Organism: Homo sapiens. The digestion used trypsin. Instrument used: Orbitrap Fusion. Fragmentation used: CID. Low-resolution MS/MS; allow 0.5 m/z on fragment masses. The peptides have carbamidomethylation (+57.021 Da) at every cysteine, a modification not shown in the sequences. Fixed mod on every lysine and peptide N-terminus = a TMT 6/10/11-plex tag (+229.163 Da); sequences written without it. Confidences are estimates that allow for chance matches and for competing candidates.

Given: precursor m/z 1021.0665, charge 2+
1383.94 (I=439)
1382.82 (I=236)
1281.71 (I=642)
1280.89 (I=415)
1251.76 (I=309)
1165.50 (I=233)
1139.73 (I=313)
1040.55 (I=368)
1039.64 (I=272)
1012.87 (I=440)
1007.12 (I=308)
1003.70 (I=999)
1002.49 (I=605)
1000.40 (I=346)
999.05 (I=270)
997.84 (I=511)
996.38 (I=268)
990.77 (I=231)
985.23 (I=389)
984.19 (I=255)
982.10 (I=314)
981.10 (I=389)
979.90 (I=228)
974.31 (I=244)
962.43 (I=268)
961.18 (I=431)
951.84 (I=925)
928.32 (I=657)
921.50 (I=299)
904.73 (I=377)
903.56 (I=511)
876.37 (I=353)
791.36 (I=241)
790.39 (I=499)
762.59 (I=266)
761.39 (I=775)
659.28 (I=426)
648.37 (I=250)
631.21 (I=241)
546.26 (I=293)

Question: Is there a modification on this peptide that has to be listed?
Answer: No, there is none to report.

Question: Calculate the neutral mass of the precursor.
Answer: From (m/z − 1.00728) × 2 we get 2040.118 Da.

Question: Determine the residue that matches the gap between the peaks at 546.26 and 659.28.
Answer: A difference of 113.02 is observed; it matches leucine or isoleucine (L/I), residue mass 113.08.

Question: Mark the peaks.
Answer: 546.26 = b4; 631.21 = a5 or y4-NH3; 648.37 = y4; 659.28 = b5; 761.39 = y5; 790.39 = b6; 791.36 = b6 13C; 876.37 = y6; 903.56 = b7; 904.73 = b7 13C; 1002.49 = b8; 1039.64 = y7; 1165.50 = b9; 1251.76 = y9; 1382.82 = y10

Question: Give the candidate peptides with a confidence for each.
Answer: {"GAMGIMLVYDITNGK": "99%"}